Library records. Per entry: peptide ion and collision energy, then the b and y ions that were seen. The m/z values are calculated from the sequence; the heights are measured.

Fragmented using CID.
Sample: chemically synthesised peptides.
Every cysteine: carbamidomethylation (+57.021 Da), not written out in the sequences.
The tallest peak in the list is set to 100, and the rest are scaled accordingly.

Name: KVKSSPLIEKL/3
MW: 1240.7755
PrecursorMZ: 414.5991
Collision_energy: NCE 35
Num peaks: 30
132.102 7 y1
195.123 1 y3(2+)
222.152 1 b4(2+)
228.171 5 b2
251.665 14 y4(2+)
260.197 11 y2
265.668 1 b5(2+)
308.207 1 y5(2+)
314.195 11 b6(2+)
356.266 4 b3
356.734 100 y6(2+)
370.737 71 b7(2+)
389.239 30 y3
400.250 6 y7(2+)
427.279 8 b8(2+)
443.298 2 b4
491.800 7 b9(2+)
502.324 98 y4
507.813 8 y9(2+)
530.330 18 b5
555.848 21 b10(2+)
557.348 27 y10(2+)
615.408 16 y5
627.382 2 b6
712.460 5 y6
740.466 6 b7
799.492 1 y7
853.551 2 b8
886.524 2 y8
982.593 3 b9

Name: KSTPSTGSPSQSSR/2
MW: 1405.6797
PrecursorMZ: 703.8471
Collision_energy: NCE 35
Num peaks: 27
216.134 2 b2
262.151 2 y2
317.182 7 b3
349.183 5 y3
373.688 2 b8(2+)
414.235 1 b4
465.730 3 b10(2+)
529.759 1 b11(2+)
545.760 34 y11(2+)
564.274 8 y5
573.275 1 b12(2+)
596.284 31 y12(2+)
602.314 2 b6
616.791 2 b13(2+)
639.800 4 y13(2+)
661.326 34 y6
746.368 14 b8
748.358 7 y7
805.380 28 y8
906.428 16 y9
993.460 11 y10
1058.511 5 b11
1090.512 100 y11
1145.543 3 b12
1191.560 19 y12
1232.575 2 b13
1278.592 31 y13

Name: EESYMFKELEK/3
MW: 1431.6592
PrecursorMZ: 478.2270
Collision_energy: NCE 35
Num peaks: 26
138.581 1 y2(2+)
147.113 1 y1
195.123 4 y3(2+)
259.092 1 b2
259.645 1 y4(2+)
276.155 5 y2
323.692 1 y5(2+)
346.124 1 b3
389.239 6 y3
458.199 1 b7(2+)
462.747 3 y7(2+)
509.188 1 b4
518.282 9 y4
522.721 1 b8(2+)
579.263 3 b9(2+)
587.794 100 y9(2+)
640.228 1 b5
646.377 1 y5
652.316 2 y10(2+)
787.297 1 b6
793.445 1 y6
915.392 1 b7
924.486 1 y7
1044.434 1 b8
1087.549 1 y8
1157.518 1 b9

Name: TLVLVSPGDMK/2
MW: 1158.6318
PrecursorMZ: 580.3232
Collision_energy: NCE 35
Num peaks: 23
215.139 27 b2
274.131 1 y5(2+)
278.153 4 y2
314.207 34 b3
367.181 1 y7(2+)
393.180 2 y3
423.723 1 y8(2+)
427.292 31 b4
450.202 1 y4
473.257 20 y9(2+)
526.360 47 b5
529.799 1 y10(2+)
547.254 27 y5
613.392 13 b6
634.286 100 y6
710.445 1 b7
733.355 67 y7
767.466 1 b8
846.439 60 y8
882.493 5 b9
945.507 61 y9
1013.534 2 b10
1058.591 1 y10

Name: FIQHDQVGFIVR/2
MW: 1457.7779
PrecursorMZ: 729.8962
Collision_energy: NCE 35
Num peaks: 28
261.160 2 b2
274.187 3 y2
345.719 1 y6(2+)
385.185 1 b6(2+)
387.271 5 y3
389.218 5 b3
463.230 1 b8(2+)
526.277 7 b4
534.340 5 y4
535.791 20 y9(2+)
536.764 2 b9(2+)
591.361 100 y5
593.306 1 b10(2+)
599.820 10 y10(2+)
641.304 11 b5
656.362 8 y11(2+)
690.430 12 y6
769.363 6 b6
818.488 19 y7
868.431 12 b7
925.453 4 b8
933.515 30 y8
1070.574 36 y9
1072.521 6 b9
1185.605 5 b10
1198.633 8 y10
1284.674 6 b11
1311.717 1 y11

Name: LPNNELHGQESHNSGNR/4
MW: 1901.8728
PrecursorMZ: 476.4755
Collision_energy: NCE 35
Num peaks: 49
175.119 1 y1
211.144 1 b2
217.111 1 y4(2+)
274.133 1 y5(2+)
289.162 1 y2
325.187 1 b3
342.662 1 y6(2+)
343.488 1 y9(3+)
346.183 2 y3
362.495 1 y10(3+)
386.178 7 y7(2+)
408.182 4 y11(3+)
409.711 3 b7(2+)
433.215 4 y4
438.222 1 b8(2+)
439.230 1 b4
445.876 19 y12(3+)
450.700 1 y8(2+)
452.881 6 b12(3+)
488.891 1 y13(3+)
490.896 4 b13(3+)
502.251 1 b9(2+)
519.906 3 b14(3+)
526.905 4 y14(3+)
543.240 9 y10(2+)
547.258 5 y5
564.919 39 y15(3+)
566.773 7 b10(2+)
568.273 7 b5
576.928 1 b16(3+)
597.270 100 y16(3+)
610.289 1 b11(2+)
611.769 4 y11(2+)
668.311 2 y12(2+)
678.818 2 b12(2+)
681.357 1 b6
684.317 1 y6
732.832 1 y13(2+)
735.840 1 b13(2+)
771.349 1 y7
789.854 1 y14(2+)
807.866 1 b15(2+)
818.416 1 b7
846.875 1 y15(2+)
864.888 1 b16(2+)
900.392 1 y8
1003.496 1 b9
1085.472 1 y10
1219.570 1 b11

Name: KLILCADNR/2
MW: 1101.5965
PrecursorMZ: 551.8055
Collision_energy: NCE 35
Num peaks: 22
175.119 3 y1
238.117 1 y4(2+)
242.186 6 b2
289.162 85 y2
318.132 1 y5(2+)
350.215 1 b6(2+)
355.270 10 b3
374.674 1 y6(2+)
404.189 3 y3
407.728 1 b7(2+)
431.216 1 y7(2+)
468.354 14 b4
475.226 10 y4
487.758 2 y8(2+)
628.385 5 b5
635.257 42 y5
699.422 3 b6
748.341 56 y6
814.449 100 b7
861.425 62 y7
928.492 2 b8
974.509 38 y8

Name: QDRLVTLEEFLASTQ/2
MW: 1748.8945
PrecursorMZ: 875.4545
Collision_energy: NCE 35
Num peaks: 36
244.093 1 b2
248.124 1 y2
335.156 7 y3
400.194 12 b3
406.193 10 y4
413.743 1 b7(2+)
478.264 4 b8(2+)
513.278 32 b4
519.277 17 y5
542.785 3 b9(2+)
612.346 51 b5
616.320 15 b10(2+)
666.346 17 y6
672.862 30 b11(2+)
708.380 100 b12(2+)
713.394 18 b6
751.896 56 b13(2+)
753.912 8 y13(2+)
795.388 23 y7
802.420 51 b14(2+)
811.425 31 y14(2+)
826.478 60 b7
924.431 15 y8
955.521 42 b8
1037.515 6 y9
1084.563 40 b9
1138.563 13 y10
1231.632 38 b10
1237.631 1 y11
1344.716 66 b11
1350.715 1 y12
1415.753 61 b12
1502.785 10 b13
1506.816 3 y13
1603.833 9 b14
1621.843 1 y14